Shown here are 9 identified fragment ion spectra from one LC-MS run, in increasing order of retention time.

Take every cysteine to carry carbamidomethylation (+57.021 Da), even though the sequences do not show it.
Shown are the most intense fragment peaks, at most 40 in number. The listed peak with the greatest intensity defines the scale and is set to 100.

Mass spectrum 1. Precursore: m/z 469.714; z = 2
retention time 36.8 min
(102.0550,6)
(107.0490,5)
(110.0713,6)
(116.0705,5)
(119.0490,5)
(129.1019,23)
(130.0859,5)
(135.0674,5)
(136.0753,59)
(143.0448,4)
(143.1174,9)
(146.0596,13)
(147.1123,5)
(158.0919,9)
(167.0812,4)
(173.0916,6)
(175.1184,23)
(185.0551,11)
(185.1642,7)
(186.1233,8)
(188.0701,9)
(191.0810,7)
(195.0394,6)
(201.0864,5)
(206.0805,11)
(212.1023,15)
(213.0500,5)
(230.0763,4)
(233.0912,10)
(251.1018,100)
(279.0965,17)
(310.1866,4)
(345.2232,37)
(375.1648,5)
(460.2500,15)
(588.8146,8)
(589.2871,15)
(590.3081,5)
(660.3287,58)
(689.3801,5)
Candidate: DYAEDGIR (prob. 0.99)
Explained intensity: 63%; Taxon: Brugia malayi; Order taken from the database: D1-Y2, G6-I7
Annotated peaks: 251.10: a2, 136.08: immonium Y, 660.33: y6, 345.22: y3, 175.12: y1, 279.10: b2, 589.29: y5, 460.25: y4, 158.09: y1-17, 102.06: immonium E, 173.09: internal AE-28, 201.09: internal AE

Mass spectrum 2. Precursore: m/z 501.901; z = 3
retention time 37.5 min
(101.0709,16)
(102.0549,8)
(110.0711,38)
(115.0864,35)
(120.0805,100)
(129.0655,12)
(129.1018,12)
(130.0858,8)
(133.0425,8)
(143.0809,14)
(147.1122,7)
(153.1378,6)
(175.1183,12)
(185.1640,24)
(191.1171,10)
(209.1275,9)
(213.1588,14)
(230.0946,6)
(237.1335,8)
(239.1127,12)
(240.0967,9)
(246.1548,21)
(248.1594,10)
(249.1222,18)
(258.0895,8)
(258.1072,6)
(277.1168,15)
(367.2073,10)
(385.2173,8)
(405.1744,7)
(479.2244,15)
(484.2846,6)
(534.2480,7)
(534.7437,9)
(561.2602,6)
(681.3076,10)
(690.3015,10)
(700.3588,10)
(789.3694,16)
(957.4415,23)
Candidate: AAFEQPCSEVHTK (prob. 0.99)
Explained intensity: 76%; Order taken from the database: F3-Q5, P6-C7, S8-E9
Annotated peaks: 120.08: immonium F, 110.07: immonium H, 115.09: a2, 957.44: y8, 249.12: internal FE-28, 101.07: immonium Q, 479.22: y8^2, 277.12: internal FE, 143.08: b2, 239.11: internal HT, 129.10: y1-18, 681.31: y11^2, 367.21: y3-18, 248.16: y2, 700.36: y6, 240.10: internal EQ-18, 534.74: y9-17^2, 258.09: internal PC, 385.22: y3, 237.13: internal VH, 102.05: immonium E, 130.09: y1-17, 133.04: immonium C(cam), 147.11: y1, 534.25: y9-18^2, 405.17: internal FEQ, 230.09: internal PC-28, 258.11: internal EQ, 484.28: y4

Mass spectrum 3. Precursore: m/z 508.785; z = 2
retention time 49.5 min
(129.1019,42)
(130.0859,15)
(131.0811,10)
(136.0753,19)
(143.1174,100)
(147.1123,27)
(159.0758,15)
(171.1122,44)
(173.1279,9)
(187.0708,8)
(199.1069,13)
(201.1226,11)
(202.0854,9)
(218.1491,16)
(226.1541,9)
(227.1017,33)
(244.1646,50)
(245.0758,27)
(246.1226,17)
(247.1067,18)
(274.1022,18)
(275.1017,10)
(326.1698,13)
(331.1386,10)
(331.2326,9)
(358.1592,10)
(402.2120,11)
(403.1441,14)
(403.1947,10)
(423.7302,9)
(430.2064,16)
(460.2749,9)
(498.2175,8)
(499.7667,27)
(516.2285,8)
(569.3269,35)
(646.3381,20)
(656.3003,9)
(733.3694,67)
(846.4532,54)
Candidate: AVISADELAK (prob. 0.99)
Explained intensity: 61%; Taxon: Brugia malayi; Order taken from the database: A1-V2, A5-D6
Annotated peaks: 143.12: a2, 733.37: y7, 846.45: y8, 171.11: b2, 129.10: y1-18, 245.08: internal DE, 147.11: y1, 646.34: y6, 274.10: internal SAD, 218.15: y2, 159.08: internal SA, 130.09: y1-17, 403.14: internal SADE, 201.12: y2-17, 358.16: internal DEL, 131.08: internal SA-28, 423.73: y8^2, 460.27: y4, 331.23: y3, 187.07: internal AD

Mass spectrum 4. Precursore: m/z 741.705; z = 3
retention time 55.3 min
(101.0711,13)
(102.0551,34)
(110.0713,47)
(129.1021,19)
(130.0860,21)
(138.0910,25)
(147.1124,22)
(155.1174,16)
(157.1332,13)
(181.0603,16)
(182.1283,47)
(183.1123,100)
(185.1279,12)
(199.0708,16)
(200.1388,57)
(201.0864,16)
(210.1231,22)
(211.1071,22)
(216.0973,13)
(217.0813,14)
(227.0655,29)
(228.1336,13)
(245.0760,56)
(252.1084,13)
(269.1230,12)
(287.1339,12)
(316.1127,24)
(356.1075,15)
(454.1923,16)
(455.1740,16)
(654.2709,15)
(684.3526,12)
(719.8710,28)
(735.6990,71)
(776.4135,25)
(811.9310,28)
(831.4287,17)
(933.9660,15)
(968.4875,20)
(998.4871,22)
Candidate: QVEDEALANTALHNQNQSLK (prob. 0.90)
Explained intensity: 76%; Taxon: Brugia malayi; Order taken from the database: Q1-V2, D4-E5, N9-L12, N14-L19
Annotated peaks: 735.70: p-18^3, 200.14: a2, 245.08: internal ED, 110.07: immonium H, 102.06: immonium E, 227.07: internal ED-18, 719.87: y13^2, 811.93: y15^2, 776.41: y14^2, 316.11: internal DEA, 147.11: y1, 211.11: b2-17, 210.12: b2-18, 998.49: y18^2, 130.09: y1-17, 968.49: y8, 129.10: y1-18, 831.43: y7, 454.19: b4-18, 455.17: b4-17, 201.09: internal EA, 654.27: b6-18, 933.97: y17^2, 217.08: internal ED-28, 216.10: internal NT, 252.11: internal HN, 228.13: b2, 101.07: a1, 157.13: internal AL-28, 269.12: internal ANT-18, 684.35: y12^2, 287.13: internal ANT, 185.13: internal AL

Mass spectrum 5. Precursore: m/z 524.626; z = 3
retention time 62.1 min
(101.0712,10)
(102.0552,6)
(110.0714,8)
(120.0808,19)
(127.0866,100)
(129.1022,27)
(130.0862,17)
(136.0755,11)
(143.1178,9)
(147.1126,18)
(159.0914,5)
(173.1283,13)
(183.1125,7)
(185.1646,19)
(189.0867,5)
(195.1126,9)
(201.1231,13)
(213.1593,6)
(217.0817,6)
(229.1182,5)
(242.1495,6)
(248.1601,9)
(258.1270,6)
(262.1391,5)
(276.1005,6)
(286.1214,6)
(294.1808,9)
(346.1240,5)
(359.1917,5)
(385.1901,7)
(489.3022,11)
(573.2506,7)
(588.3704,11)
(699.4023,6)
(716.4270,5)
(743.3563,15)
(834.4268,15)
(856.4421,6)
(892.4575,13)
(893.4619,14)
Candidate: KGEEEIGLQVLQTK (prob. 0.99)
Explained intensity: 32%; Order taken from the database: K1-E5, I6-G7, L11-Q12
Annotated peaks: 129.10: y1-18, 147.11: y1, 130.09: y1-17, 743.36: b7, 489.30: y4, 588.37: y5, 101.07: immonium Q, 248.16: y2, 573.25: b5, 699.40: y6-17, 102.06: immonium E, 856.44: b8, 716.43: y6, 359.19: y3-17

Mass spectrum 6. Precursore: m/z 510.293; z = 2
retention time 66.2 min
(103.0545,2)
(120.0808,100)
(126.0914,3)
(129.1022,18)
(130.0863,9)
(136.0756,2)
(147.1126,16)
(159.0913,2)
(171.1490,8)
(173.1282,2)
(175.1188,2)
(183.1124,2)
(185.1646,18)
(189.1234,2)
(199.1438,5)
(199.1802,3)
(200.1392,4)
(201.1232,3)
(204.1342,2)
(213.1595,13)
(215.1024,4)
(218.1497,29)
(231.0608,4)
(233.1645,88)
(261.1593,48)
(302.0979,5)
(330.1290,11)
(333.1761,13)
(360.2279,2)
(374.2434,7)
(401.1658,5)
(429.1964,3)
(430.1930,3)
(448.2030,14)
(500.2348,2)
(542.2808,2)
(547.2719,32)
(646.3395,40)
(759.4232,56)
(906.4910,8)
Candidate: LFIVVDDAK (prob. 0.99)
Explained intensity: 95%; Order taken from the database: none
Annotated peaks: 120.08: immonium F, 233.16: a2, 759.42: y7, 261.16: b2, 646.34: y6, 547.27: y5, 218.15: y2, 129.10: y1-18, 185.16: internal IV-28, 147.11: y1, 448.20: y4, 213.16: internal IV, 333.18: y3, 330.13: internal VDD, 130.09: y1-17, 171.15: internal VV-28, 906.49: y8, 374.24: b3, 199.14: internal VV, 401.17: internal VDDA, 302.10: internal DDA, 231.06: internal DD, 200.14: y2-18, 215.10: internal VD, 429.20: internal VVDD, 430.19: y4-18, 201.12: y2-17, 360.23: internal FIV

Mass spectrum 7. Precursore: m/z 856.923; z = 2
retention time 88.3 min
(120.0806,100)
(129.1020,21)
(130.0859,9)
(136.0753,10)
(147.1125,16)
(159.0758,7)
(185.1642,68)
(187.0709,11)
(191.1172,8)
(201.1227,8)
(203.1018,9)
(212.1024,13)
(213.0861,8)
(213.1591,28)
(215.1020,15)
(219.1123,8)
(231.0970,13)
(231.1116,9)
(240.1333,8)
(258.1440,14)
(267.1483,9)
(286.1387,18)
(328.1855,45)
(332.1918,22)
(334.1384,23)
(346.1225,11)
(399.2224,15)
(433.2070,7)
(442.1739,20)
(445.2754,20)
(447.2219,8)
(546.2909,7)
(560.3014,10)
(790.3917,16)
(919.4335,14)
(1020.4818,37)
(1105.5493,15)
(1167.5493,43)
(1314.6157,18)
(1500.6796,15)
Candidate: IVDAFFTETEDLGQK (prob. 0.99)
Explained intensity: 87%; Taxon: Brugia malayi; Order taken from the database: I1-V2, T9-E10, G13-Q14
Annotated peaks: 120.08: immonium F, 185.16: a2, 328.19: b3, 1167.55: y10, 1020.48: y9, 213.16: b2, 334.14: internal DAF, 332.19: y3, 129.10: y1-18, 445.28: y4, 1314.62: y11, 286.14: internal VDA, 790.39: y7, 147.11: y1, 215.10: internal VD, 399.22: b4, 1500.68: y13, 258.14: y2-17, 919.43: y8, 231.10: internal TE, 187.07: internal DA, 346.12: internal TED, 560.30: y5, 130.09: y1-17, 203.10: internal TE-28, 213.09: internal TE-18, 219.11: internal AF, 191.12: internal AF-28, 546.29: b5, 433.21: internal VDAF, 159.08: internal DA-28

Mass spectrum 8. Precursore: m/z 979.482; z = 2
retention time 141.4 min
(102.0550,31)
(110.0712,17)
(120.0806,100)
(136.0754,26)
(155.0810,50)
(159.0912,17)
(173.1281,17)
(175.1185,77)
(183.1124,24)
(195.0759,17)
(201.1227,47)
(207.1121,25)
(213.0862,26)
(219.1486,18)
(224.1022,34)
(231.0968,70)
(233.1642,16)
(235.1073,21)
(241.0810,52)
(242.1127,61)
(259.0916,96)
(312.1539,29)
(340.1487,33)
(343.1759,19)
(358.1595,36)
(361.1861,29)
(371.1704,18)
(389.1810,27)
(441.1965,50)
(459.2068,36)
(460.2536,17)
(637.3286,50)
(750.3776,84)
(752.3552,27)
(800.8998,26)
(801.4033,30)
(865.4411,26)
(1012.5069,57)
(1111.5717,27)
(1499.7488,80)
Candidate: EEVTPGSFVFLDSFIDR (prob. 0.99)
Explained intensity: 84%; Taxon: Brugia malayi; Order taken from the database: P5-F8, S13-D16
Annotated peaks: 120.08: immonium F, 259.09: b2, 750.38: y13^2, 1499.75: y13, 175.12: y1, 231.10: a2, 242.11: internal PGS, 1012.51: y8, 241.08: b2-18, 637.33: y5, 155.08: internal PG, 441.20: b4-18, 201.12: internal VT, 358.16: b3, 459.21: b4, 224.10: internal PGS-18, 340.15: b3-18, 102.06: a1, 801.40: y14^2+i, 752.36: y6, 389.18: internal PGSF, 1111.57: y9, 865.44: y7, 800.90: y14^2, 207.11: internal SF-28, 183.11: internal VT-18, 235.11: internal SF, 173.13: internal VT-28

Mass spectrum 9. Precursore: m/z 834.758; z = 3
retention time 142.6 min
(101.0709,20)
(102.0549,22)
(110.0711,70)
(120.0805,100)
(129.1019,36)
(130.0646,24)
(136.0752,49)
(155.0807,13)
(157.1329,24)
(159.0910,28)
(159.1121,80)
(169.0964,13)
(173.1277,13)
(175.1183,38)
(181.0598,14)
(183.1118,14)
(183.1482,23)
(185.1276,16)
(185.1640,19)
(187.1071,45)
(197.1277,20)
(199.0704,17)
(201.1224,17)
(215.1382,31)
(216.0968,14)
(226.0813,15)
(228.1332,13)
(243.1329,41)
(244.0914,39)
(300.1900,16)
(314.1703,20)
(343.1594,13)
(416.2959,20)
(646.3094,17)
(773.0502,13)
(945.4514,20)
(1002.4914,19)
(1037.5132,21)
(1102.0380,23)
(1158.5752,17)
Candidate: SVIEALNEVLESDQLSDEDKLR (prob. 0.90)
Explained intensity: 34%; Taxon: Brugia malayi; Order taken from the database: S1-V2, A5-L6, N7-D19, K20-L21
Annotated peaks: 159.11: a2, 187.11: b2, 175.12: y1, 1102.04: y19^2, 102.05: immonium E, 1037.51: y18^2, 314.17: internal IEA, 945.45: y16^2, 101.07: immonium Q, 416.30: y3, 1158.58: y20^2, 300.19: b3, 169.10: b2-18, 343.16: internal NEV

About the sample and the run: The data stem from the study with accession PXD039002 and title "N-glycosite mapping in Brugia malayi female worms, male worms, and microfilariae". Sampled organism(s): Brugia malayi. Proteins were digested with trypsin. Fragmentation: HCD; instrument: Q Exactive.